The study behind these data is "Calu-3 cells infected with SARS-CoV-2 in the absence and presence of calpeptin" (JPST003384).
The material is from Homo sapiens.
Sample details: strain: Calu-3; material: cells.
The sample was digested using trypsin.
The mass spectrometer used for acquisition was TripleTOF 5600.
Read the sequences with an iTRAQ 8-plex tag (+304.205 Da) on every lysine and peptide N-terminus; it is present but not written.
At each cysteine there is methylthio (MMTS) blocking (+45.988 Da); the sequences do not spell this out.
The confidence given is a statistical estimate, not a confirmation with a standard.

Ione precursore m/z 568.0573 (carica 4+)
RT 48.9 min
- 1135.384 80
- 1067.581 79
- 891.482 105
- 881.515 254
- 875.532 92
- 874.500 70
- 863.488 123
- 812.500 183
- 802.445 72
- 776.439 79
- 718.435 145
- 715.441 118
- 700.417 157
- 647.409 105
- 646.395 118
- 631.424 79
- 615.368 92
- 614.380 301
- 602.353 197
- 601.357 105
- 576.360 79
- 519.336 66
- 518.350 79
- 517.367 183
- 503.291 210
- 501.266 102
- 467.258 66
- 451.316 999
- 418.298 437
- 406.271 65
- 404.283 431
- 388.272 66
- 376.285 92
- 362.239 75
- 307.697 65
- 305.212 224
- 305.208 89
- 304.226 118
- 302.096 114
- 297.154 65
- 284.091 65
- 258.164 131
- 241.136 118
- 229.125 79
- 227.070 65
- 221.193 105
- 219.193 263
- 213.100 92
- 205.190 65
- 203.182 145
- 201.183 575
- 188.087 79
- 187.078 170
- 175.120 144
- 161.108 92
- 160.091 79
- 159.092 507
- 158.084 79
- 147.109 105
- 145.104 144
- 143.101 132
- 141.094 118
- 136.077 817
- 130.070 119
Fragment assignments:
451.316	y1 +K
614.380	y2 +Y
307.697	y2^2
715.441	y3 +T
802.445	y4 +S
404.283	b1 +V
517.367	b2 +L
718.435	b4 +NS
881.515	b5 +Y
1067.581	b6 +W
700.417	b4-H2O
863.488	b5-H2O
376.285	a1
284.091	GED-H2O internal
302.096	GED internal
136.077	immonium Y
159.092	immonium W
305.212	whole tag
Interpretation: VLNSYWVGEDSTYK
Confidence: secure
Other possibilities: none in contention
Modifications: only the fixed ones
Mass error: +5.0 ppm
Intensity explained: 45%
Bond coverage: 9 of 13
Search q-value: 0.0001
Taxon: Homo sapiens
Precursor neutral mass: 2268.200 Da
Order not shown by the fragments: N3-S4, V7-D10